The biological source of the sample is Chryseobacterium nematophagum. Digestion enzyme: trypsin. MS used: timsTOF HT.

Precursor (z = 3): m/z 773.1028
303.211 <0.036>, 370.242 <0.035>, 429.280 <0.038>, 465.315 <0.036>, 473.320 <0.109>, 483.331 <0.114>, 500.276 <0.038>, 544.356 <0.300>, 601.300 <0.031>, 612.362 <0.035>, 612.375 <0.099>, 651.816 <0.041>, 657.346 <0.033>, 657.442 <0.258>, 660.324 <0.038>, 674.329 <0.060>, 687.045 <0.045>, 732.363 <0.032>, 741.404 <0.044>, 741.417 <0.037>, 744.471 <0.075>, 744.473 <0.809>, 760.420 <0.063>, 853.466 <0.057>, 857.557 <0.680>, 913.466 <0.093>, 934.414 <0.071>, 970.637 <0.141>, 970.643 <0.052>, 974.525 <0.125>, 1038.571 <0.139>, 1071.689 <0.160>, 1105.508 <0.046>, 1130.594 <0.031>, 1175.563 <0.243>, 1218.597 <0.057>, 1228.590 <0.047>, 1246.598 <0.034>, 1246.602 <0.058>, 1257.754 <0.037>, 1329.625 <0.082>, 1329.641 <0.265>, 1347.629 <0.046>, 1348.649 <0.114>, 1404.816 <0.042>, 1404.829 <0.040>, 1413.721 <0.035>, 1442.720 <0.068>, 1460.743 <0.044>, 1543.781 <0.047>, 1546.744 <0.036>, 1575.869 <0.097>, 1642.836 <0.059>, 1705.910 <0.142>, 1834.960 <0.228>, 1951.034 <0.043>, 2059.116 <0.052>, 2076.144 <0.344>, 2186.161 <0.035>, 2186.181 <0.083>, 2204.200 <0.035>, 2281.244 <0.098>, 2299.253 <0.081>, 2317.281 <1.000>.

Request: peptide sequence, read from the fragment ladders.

Precursor: m/z 773.1028; charge: 3+; neutral mass: 2316.287 Da.

y series read C-terminus first; origin at water plus a proton (19.018):
y2 303.211: +284.193 = a gap, perhaps K + R
y4 473.320: +170.109 = a gap, perhaps A + V, or G + L/I
y5 544.356: +71.036 = A
y6 657.442: +113.086 = L/I
y7 744.473: +87.031 = S
y8 857.557: +113.084 = L/I
y9 970.643: +113.086 = L/I
y10 1071.689: +101.046 = T
y? 1257.754: +186.065 = a gap, perhaps W, or A + D, or E + G
y? 1404.816: +147.062 = F
y? 1705.910: +301.094 = a gap, perhaps D + W
y? 1834.960: +129.050 = E
y? 2076.144: +241.184 = a gap, perhaps K + L/I
y? 2204.200: +128.056 = Q
MH+ minus the last y ion: 113.09 = L/I

b series, N-terminal residue first, counted from a proton (1.007):
b? 370.242: +369.235 = a gap (residues unknown)
b? 483.331: +113.089 = L/I
b? 612.375: +129.044 = E
b? 741.417: +129.042 = E
b? 913.466: +172.049 = a gap, perhaps D + G
b? 1175.563: +262.097 = a gap, perhaps D + F, or M + M
b? 1246.598: +71.035 = A
b? 1347.629: +101.031 = T

Between the cleavages of b 370.242 and y 2076.144, by the precursor mass: 128.08 = K
Between the cleavages of b 1175.563 and y 1257.754, by the precursor mass: 115.02 = D

These singly charged ions give only part of the sequence: LQKLEE[gap 172.049]FDATLLSLA[gap 170.109][gap 284.193]. L is written for L/I.

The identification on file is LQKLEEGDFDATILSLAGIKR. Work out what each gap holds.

172.049: GD, 172.048 by calculation
170.109: GI, 170.106 by calculation
284.193: KR, 284.196 by calculation
Total: 2316.269 Da calculated, 2316.287 Da from the precursor.

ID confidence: 99%
Peaks accounted for: y2 303.21 | y4 473.32 | y5 544.36 | y6 657.44 | y7 744.47 | y8 857.56 | y8(2+) 429.28 | y9 970.64 | y10 1071.69 | y12 1257.75 | y13 1404.82 | y14(2+) 760.42 | y16 1705.91 | y16(2+) 853.47 | y17 1834.96 | y18(2+) 974.53 | y19 2076.14 | y19(2+) 1038.57 | y20 2204.20 | b3 370.24 | b4 483.33 | b5 612.38 | b6 741.42 | b8 913.47 | b10 1175.56 | b11 1246.60 | b12 1347.63 | b12(2+) 674.33 | b13 1460.74 | y19-NH3 2059.12 | y20-H2O 2186.18 | b4-H2O 465.32 | b11-H2O 1228.59 | b12-H2O 1329.63 | b13-H2O 1442.72 | b15-H2O 1642.84 | a11 1218.60 | prec 2317.28